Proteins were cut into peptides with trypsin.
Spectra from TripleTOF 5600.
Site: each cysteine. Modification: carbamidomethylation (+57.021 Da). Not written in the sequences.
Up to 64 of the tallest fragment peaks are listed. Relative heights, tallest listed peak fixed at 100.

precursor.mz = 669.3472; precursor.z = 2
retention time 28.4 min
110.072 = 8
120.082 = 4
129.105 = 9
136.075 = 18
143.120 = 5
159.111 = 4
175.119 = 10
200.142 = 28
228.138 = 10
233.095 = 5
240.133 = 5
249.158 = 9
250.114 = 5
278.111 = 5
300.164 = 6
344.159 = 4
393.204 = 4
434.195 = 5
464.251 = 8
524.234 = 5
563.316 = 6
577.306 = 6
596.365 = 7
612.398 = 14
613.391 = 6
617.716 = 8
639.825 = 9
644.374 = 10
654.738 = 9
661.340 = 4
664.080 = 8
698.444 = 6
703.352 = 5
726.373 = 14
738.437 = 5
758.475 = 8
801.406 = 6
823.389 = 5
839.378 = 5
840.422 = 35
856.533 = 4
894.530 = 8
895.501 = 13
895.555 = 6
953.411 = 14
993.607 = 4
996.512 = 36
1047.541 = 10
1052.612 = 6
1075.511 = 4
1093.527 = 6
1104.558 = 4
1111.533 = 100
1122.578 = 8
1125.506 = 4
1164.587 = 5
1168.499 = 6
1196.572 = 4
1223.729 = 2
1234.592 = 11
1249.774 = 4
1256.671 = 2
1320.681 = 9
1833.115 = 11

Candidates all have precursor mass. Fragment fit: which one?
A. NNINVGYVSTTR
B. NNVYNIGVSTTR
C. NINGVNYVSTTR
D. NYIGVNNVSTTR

C fits best. A count of matched b and y ions gives 5 for A, 3 for B, 7 for C and 5 for D.

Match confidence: 99%
Assigned peaks: Y immonium = 136.075; y1 = 175.119; a2 = 200.142; b2 = 228.138; y4 = 464.251; y5 = 563.316; y6 = 726.373; y7-NH3 = 823.389; y7 = 840.422; y9 = 996.512; y10-NH3 = 1093.527